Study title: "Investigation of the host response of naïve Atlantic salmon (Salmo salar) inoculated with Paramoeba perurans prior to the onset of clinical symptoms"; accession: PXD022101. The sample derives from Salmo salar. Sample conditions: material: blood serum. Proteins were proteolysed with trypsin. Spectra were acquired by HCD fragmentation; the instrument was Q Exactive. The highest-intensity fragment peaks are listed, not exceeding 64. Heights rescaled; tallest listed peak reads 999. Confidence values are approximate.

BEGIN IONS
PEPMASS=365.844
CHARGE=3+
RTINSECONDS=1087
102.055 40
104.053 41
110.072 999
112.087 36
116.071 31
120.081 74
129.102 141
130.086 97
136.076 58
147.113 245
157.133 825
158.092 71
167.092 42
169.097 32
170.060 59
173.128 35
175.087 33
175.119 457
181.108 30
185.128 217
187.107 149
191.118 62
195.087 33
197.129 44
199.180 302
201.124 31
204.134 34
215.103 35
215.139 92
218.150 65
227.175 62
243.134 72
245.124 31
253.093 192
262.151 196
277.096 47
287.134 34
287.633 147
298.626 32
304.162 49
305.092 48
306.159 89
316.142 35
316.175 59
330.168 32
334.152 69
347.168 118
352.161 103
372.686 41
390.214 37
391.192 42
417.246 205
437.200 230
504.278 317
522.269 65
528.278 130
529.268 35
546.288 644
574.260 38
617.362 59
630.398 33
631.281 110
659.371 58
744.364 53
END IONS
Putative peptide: HDVLGHMMR
Posterior probability: 99%
PTMs: none
Chemical formula: C45H74N16O12S2
Theoretical neutral mass: 1094.5114 Da
Matched intensity: 35%
Bond coverage: 7 of 8
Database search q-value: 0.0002
Protein match: Fibronectin (fn1a, A0ABM3DPW9)
Protein positions: 499-507
Species: Salmo salar
Stretches of unproven order: H1-D2
Peak annotations: 104.053 immonium M, 110.072 immonium H, 112.087 immonium R-NH3, 158.092 y(1)-NH3, 175.119 y(1), 253.093 b(2), 287.633 y(4)++, 306.159 y(2), 316.142 y(5)++, 330.168 b(6)++, 334.152 b(3)-H2O, 352.161 b(3), 372.686 y(6)++, 437.200 y(3), 522.269 b(5), 574.260 y(4), 631.281 y(5), 744.364 y(6)